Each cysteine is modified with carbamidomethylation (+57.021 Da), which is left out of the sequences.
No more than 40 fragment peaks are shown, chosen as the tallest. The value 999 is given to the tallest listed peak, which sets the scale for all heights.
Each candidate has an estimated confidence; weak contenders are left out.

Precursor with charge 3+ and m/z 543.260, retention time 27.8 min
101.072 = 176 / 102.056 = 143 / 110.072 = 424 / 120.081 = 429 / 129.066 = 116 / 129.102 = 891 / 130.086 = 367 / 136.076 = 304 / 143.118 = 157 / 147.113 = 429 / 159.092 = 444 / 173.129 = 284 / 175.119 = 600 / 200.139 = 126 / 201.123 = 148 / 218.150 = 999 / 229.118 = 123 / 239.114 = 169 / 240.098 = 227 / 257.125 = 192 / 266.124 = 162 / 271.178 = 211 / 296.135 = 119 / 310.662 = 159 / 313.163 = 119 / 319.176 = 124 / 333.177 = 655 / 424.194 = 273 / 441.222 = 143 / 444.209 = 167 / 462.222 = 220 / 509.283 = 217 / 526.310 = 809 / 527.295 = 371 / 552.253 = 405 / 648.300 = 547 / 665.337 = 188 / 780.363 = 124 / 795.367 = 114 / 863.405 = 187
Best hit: ASHQQLDTVWEN(deam)AK, probability 99%
Modified residues: deamidation on N12
Calculated mass: 1626.7638 Da
Explained intensity: 62%
Bond coverage: 10 of 13
Organism: Homo sapiens
Labelled peaks: 101.072 = imm(Q), 102.056 = imm(E), 110.072 = imm(H), 129.102 = y(1)-H2O, 130.086 = y(1)-NH3, 147.113 = y(1), 159.092 = imm(W), 200.139 = y(2)-H2O, 201.123 = y(2)-NH3, 218.150 = y(2), 229.118 = internal-LD, 257.125 = internal-QQ, 266.124 = internal-HQ, 296.135 = b(3), 333.177 = y(3), 424.194 = b(4), 444.209 = y(4)-H2O, 462.222 = y(4), 552.253 = b(5), 648.300 = y(5), 665.337 = b(6), 780.363 = b(7), 863.405 = b(8)-H2O

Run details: Origin (species): Homo sapiens. Experimental condition: material: ejaculated spermatozoa. Proteolysis: trypsin. Fragmentation used: HCD.